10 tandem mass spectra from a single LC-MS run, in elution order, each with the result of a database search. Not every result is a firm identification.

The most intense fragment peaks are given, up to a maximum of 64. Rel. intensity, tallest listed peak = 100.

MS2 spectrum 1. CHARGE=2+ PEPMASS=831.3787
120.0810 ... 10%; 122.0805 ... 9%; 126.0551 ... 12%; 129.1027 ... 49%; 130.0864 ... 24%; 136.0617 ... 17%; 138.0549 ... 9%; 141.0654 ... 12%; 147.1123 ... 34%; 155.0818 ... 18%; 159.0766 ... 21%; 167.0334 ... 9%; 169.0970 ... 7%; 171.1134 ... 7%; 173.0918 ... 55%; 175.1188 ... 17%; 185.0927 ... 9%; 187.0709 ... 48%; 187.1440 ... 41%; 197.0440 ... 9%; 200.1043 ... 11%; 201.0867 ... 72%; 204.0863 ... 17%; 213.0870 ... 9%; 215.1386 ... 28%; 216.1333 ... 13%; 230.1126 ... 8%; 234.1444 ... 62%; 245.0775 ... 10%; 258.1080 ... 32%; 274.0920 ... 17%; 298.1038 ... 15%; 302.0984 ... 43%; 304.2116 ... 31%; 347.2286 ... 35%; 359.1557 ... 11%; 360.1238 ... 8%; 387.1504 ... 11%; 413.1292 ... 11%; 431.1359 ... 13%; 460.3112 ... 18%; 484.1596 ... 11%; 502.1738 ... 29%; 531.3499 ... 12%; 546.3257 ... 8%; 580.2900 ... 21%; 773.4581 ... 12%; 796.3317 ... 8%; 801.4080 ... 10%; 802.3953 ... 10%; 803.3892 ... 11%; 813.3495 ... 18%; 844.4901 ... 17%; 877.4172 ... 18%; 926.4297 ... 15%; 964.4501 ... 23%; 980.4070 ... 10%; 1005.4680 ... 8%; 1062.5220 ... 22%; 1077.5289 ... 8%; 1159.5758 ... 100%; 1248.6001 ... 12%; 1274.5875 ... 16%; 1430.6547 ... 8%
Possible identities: {"AEGEDPGC(cm)ANQALISK picked at isotope +1": 0.99}
Calculated mass: 1659.7410 Da
Peak annotations: y1 = 147.1123; y2 = 234.1444; y3 = 347.2286; y4 = 460.3112; y5 = 531.3499; y8 = 844.4901; y10 = 1062.5220; y11 = 1159.5758; y11++ = 580.2900; b2 = 201.0867; b3 = 258.1080; b4 = 387.1504; b5 = 502.1738; y1-H2O = 129.1027; y1-NH3 = 130.0864; y2-H2O = 216.1333; a2 = 173.0918; a3 = 230.1126; a4 = 359.1557; int(PG) = 155.0818; int(EG-CO) = 159.0766; int(DP-CO) = 185.0927; int(EG) = 187.0709; int(QA) = 200.1043; int(DP) = 213.0870; int(ED) = 245.0775; int(GED) = 302.0984

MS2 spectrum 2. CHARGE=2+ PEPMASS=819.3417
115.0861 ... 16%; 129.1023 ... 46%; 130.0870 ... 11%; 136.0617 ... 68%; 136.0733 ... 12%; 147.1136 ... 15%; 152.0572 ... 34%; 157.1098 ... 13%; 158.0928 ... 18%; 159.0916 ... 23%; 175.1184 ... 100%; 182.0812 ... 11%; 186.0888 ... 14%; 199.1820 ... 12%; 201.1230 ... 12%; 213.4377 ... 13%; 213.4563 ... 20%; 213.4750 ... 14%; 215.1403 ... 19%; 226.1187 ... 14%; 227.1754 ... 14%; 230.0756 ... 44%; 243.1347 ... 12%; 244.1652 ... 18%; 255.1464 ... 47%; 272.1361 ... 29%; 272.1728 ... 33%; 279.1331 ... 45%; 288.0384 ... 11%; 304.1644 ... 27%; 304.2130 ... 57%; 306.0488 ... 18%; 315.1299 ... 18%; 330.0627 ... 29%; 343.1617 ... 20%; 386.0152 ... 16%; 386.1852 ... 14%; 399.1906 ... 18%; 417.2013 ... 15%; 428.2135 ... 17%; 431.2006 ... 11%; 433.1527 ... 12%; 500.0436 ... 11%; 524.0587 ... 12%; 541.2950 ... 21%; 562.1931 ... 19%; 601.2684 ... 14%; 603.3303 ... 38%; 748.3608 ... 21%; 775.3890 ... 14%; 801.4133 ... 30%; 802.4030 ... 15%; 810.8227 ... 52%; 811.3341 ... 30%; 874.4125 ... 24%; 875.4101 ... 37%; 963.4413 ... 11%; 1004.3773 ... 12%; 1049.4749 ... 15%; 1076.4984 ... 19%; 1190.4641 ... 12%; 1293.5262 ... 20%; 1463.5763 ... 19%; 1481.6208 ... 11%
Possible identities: {"RDC(cm)EQAENWMAAR": 0.99}
Calculated mass: 1636.6722 Da
Peak annotations: y1 = 175.1184; y6 = 748.3608; y9 = 1076.4984; b2 = 272.1361; b3 = 433.1527; b4 = 562.1931; b8 = 1004.3773; b9 = 1190.4641; b12 = 1463.5763; y1-H2O = 157.1098; y1-NH3 = 158.0928; p-NH3++ = 810.8227; int(AEN) = 315.1299; Imm-W = 159.0916

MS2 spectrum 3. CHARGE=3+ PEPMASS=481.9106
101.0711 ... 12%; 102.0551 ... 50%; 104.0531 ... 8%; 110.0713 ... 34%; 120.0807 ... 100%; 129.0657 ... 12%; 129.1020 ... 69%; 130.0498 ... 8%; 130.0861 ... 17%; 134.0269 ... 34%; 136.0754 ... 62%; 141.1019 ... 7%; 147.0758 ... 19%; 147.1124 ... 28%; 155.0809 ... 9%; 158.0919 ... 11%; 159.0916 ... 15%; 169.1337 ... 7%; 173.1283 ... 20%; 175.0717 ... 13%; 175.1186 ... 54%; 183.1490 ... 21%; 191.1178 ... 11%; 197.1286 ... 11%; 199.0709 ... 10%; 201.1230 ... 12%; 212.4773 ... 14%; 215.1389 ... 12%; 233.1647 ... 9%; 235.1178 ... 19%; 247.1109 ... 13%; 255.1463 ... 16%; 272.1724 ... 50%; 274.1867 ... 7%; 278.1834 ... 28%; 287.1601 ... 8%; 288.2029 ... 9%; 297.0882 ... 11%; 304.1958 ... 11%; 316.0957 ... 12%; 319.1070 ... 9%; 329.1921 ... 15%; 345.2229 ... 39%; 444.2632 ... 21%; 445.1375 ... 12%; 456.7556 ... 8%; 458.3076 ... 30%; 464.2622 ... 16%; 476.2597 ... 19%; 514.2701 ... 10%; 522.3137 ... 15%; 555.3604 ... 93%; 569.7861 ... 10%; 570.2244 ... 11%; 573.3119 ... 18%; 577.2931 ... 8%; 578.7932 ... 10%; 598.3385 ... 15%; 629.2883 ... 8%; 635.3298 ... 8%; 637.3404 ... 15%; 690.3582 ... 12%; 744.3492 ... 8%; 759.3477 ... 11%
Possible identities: {"SSIEDFKDHIPR": 0.99}
Calculated mass: 1442.7154 Da
Peak annotations: y1 = 175.1186; y2 = 272.1724; y4 = 522.3137; y5 = 637.3404; y7++ = 456.7556; y8++ = 514.2701; y9++ = 578.7932; y10++ = 635.3298; b2 = 175.0717; y1-NH3 = 158.0919; y2-NH3 = 255.1463; y9-H2O++ = 569.7861; a2 = 147.0758; Imm-E = 102.0551; Imm-H = 110.0713; Imm-F = 120.0807

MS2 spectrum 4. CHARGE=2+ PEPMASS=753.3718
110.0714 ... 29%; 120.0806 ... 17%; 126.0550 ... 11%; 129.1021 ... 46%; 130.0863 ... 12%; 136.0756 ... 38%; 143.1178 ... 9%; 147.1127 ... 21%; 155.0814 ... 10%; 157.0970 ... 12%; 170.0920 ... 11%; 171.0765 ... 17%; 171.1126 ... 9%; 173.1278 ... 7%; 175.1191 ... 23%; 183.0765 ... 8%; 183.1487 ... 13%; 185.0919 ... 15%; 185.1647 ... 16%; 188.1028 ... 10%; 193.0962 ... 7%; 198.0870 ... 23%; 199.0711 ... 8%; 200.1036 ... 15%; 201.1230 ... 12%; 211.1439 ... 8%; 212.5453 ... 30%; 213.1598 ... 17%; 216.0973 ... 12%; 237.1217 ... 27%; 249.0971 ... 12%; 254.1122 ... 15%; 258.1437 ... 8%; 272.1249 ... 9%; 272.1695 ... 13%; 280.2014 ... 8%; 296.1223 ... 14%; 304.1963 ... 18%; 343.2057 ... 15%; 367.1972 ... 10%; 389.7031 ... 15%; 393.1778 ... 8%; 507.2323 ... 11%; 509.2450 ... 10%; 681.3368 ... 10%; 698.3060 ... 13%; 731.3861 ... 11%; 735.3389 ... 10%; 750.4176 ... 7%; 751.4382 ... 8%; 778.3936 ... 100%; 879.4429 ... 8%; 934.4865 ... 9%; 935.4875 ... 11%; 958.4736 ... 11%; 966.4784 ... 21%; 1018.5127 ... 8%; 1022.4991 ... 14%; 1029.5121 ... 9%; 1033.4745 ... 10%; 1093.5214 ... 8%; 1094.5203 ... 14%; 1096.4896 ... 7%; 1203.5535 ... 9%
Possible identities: {"KGYYDFPAVETSK picked at isotope +1": 0.55, "something else": 0.45}
Peak annotations: y1 = 147.1127; y7 = 731.3861; y1-H2O = 129.1021; y1-NH3 = 130.0863; Imm-F = 120.0806; Imm-Y = 136.0756

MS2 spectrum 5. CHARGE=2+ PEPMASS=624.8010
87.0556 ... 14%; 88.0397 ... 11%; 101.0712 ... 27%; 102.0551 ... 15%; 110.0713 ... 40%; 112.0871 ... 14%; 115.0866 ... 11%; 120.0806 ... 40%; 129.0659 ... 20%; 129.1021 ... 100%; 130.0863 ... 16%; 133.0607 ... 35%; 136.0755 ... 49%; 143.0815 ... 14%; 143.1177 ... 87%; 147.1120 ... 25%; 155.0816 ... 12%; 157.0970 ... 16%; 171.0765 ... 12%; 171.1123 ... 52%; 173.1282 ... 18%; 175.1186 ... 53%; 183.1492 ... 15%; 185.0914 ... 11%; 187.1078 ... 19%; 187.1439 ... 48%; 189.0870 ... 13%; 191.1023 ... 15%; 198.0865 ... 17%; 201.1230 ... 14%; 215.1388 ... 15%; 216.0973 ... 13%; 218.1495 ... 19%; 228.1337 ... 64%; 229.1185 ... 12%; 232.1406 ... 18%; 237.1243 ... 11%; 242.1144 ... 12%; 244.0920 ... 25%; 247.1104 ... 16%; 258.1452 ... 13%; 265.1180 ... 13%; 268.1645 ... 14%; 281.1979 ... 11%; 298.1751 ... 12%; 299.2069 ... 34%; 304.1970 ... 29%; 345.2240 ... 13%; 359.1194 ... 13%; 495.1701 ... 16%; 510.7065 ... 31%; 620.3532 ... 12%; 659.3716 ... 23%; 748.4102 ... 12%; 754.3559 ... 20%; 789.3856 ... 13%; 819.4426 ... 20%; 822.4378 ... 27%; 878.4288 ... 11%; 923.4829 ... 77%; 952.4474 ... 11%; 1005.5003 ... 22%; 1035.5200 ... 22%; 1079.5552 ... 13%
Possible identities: {"N(deam)QDAAQQFLGR": 0.70, "NQ(deam)DAAQQFLGR": 0.30}
Peak annotations, assuming the first: y1 = 175.1186; y2 = 232.1406; y3 = 345.2240; y5 = 620.3532; y6 = 748.4102; y7 = 819.4426; y9 = 1005.5003; b2 = 244.0920; b3 = 359.1194; a1 = 88.0397; a2 = 216.0973; Imm-Q = 101.0712; Imm-R-NH3 = 112.0871; Imm-F = 120.0806

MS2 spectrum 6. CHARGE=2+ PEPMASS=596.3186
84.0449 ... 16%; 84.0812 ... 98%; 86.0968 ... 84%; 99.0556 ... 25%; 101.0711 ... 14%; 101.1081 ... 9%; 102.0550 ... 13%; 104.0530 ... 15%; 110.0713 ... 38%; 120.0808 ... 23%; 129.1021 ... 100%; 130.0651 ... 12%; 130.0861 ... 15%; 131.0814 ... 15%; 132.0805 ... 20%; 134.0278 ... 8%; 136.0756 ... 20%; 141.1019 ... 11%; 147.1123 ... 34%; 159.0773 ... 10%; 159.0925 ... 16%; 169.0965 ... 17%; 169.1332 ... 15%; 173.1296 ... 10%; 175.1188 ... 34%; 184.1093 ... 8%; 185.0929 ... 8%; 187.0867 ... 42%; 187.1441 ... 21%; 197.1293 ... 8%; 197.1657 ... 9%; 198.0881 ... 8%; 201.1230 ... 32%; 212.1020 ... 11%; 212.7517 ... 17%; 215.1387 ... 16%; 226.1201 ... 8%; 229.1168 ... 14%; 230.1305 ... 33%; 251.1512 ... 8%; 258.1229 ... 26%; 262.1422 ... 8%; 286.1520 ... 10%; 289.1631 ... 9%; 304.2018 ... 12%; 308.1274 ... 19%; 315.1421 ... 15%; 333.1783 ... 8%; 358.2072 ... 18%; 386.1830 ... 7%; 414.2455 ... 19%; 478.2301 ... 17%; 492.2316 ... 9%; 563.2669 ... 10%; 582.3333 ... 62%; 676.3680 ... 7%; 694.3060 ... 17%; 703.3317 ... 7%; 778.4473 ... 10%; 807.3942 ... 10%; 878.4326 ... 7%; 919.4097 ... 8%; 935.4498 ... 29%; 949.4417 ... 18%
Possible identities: {"KLGEWVGLC(cm)K picked at isotope +1": 0.70, "something else": 0.30}
Peak annotations: y1 = 147.1123; y2 = 308.1274; y4 = 478.2301; y8 = 949.4417; y1-H2O = 129.1021; y1-NH3 = 130.0861; a1 = 101.1081; Imm-E-H2O = 84.0449; Imm-K-NH3 = 84.0812; Imm-L/I = 86.0968; Imm-E = 102.0550; Imm-W = 159.0925

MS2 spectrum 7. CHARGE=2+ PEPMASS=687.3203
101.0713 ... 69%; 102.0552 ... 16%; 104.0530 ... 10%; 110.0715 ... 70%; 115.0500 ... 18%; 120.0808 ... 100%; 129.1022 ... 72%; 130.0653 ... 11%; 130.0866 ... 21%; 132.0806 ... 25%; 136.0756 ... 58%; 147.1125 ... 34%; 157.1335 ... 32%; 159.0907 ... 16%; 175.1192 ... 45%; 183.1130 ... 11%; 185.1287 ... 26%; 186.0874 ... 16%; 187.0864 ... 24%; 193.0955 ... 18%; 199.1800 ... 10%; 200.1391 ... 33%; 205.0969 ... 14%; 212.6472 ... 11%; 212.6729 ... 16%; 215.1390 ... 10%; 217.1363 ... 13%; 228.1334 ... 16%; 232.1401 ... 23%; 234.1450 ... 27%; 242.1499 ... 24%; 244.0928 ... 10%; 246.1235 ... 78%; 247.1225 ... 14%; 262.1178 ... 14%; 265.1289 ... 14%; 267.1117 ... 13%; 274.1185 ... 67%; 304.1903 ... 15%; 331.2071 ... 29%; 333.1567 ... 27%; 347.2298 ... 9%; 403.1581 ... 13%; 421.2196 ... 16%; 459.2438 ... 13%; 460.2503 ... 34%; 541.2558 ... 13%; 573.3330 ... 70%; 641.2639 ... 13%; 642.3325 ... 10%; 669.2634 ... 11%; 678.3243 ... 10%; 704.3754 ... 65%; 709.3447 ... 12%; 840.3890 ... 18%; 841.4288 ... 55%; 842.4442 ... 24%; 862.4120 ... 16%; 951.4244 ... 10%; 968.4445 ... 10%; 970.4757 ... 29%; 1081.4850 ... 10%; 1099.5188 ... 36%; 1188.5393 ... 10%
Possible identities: {"SWEEHMIEVGR picked at isotope +1": 0.99}
Calculated mass: 1371.6241 Da
Peak annotations: y1 = 175.1192; y2 = 232.1401; y3 = 331.2071; y4 = 460.2503; y5 = 573.3330; y6 = 704.3754; y7 = 841.4288; y7++ = 421.2196; y8 = 970.4757; y9 = 1099.5188; b2 = 274.1185; b3 = 403.1581; b5 = 669.2634; y9-H2O++ = 541.2558; a2 = 246.1235; a5 = 641.2639; Imm-E = 102.0552; Imm-M = 104.0530; Imm-H = 110.0715; Imm-W = 159.0907

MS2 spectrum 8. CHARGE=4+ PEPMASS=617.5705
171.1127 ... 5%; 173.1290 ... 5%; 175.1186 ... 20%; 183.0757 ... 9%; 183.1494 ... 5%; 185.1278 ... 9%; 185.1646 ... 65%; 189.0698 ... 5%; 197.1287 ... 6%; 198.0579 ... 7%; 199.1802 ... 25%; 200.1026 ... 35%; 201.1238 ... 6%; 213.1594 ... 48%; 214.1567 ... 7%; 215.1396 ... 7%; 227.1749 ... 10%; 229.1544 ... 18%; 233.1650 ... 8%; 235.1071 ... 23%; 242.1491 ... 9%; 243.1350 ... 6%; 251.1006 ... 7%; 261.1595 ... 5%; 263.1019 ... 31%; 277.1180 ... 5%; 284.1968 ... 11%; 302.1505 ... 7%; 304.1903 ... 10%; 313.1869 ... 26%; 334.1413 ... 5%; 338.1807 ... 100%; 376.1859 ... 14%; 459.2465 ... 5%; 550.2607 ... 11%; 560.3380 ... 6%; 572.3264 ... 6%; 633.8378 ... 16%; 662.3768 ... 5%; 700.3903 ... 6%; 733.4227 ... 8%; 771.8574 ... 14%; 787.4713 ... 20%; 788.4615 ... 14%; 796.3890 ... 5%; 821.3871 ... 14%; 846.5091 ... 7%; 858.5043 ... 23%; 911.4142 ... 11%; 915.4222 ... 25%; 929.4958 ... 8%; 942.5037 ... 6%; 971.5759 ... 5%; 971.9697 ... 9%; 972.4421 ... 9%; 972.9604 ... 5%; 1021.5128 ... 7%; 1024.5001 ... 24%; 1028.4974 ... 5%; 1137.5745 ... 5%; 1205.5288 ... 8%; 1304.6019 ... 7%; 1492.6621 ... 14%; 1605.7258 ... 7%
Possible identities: {"VLAQLLGMVC(cm)DVRPQVHPN(deam)YR": 0.99}
Calculated mass: 2466.2512 Da
Peak annotations: y1 = 175.1186; y2 = 338.1807; y4 = 550.2607; y10++ = 633.8378; y12++ = 771.8574; y13++ = 821.3871; y15++ = 915.4222; y16++ = 971.9697; y17++ = 1028.4974; b2 = 213.1594; b3 = 284.1968; a2 = 185.1646; int(LGM) = 302.1505; int(LAQ) = 313.1869

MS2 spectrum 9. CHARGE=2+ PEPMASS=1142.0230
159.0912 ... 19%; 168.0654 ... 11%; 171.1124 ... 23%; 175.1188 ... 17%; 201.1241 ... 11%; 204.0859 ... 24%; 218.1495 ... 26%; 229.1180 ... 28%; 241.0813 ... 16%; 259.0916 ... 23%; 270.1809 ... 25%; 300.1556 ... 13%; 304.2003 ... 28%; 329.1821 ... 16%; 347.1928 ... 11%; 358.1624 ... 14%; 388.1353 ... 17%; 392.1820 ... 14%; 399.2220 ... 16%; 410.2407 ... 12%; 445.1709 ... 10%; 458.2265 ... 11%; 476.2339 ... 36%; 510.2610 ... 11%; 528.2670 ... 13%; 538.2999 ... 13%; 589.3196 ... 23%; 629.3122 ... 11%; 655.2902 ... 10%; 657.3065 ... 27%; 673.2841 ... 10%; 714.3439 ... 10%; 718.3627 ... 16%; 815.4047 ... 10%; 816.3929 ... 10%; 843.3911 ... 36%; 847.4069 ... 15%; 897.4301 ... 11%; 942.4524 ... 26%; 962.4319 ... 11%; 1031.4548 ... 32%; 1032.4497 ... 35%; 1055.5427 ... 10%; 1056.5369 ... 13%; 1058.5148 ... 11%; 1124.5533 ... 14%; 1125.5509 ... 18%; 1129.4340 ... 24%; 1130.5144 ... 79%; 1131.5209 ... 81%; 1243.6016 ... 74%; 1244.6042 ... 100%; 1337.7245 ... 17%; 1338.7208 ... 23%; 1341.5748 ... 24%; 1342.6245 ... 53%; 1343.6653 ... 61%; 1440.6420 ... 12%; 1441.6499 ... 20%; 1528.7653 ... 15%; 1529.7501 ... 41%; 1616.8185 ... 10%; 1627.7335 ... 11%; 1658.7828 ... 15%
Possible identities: {"GLVEEEWVIVS(ph)DEEIEEAK": 0.99}
Calculated mass: 2282.0243 Da
Peak annotations: y2 = 218.1495; y3 = 347.1928; y4 = 476.2339; y5 = 589.3196; y6 = 718.3627; y7 = 847.4069; y8 = 962.4319; y9 = 1129.4340; y11 = 1341.5748; y12 = 1440.6420; b2 = 171.1124; b3 = 270.1809; b4 = 399.2220; b5 = 528.2670; b6 = 657.3065; b7 = 843.3911; b8 = 942.4524; b9 = 1055.5427; y2-NH3 = 201.1241; y3-H2O = 329.1821; y4-H2O = 458.2265; y9-H3PO4 = 1031.4548; y10-H3PO4 = 1130.5144; y11-H3PO4 = 1243.6016; y13-H3PO4 = 1528.7653; b5-H2O = 510.2610; a6 = 629.3122; int(VE) = 229.1180; int(EE-H2O) = 241.0813; int(EE) = 259.0916; int(VEE) = 358.1624; int(EEE) = 388.1353; int(EEW) = 445.1709; Imm-W = 159.0912; y9-H3PO4 13C = 1032.4497; b9 13C = 1056.5369; y10-H3PO4 13C = 1131.5209; y11-H3PO4 13C = 1244.6042; y12 13C = 1441.6499

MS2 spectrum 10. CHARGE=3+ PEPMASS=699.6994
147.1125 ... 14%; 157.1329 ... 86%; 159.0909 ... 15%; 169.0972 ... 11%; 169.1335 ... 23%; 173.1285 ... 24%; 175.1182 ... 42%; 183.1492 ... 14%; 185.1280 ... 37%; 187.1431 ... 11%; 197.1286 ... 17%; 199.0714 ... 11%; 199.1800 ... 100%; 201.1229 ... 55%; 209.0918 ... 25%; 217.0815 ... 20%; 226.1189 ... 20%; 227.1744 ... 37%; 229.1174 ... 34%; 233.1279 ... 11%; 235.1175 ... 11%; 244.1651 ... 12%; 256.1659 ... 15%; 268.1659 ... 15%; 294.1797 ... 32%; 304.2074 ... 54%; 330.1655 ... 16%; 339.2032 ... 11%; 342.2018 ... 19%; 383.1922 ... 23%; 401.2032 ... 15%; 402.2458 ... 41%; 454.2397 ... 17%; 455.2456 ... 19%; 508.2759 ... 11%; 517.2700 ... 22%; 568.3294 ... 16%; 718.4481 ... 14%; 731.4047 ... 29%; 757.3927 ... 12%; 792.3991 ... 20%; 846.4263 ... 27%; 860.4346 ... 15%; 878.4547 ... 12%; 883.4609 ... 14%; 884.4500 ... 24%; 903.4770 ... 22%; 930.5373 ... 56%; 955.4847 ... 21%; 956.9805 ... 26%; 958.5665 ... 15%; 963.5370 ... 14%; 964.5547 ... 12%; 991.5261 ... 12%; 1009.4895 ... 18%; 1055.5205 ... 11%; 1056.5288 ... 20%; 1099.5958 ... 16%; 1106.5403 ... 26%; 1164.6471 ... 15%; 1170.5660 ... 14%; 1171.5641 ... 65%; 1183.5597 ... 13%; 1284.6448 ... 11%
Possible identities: unknown

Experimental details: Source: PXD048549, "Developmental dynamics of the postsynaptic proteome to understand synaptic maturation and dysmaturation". The study covers Callithrix jacchus and Mus musculus. The study tracks how the protein composition of the postsynaptic density changes during brain development in mice (2 to 12 weeks) and common marmosets (0 to 24 months) using label-free proteomics of purified postsynaptic density fractions. This dataset holds a single marmoset brain run, so it supports no within-dataset comparison. Conditions of this sample: health: normal; time: adult; extract: postsynaptic density fraction. The proteins underwent trypsin digestion. Instrument and fragmentation method: Q Exactive HF-X, HCD.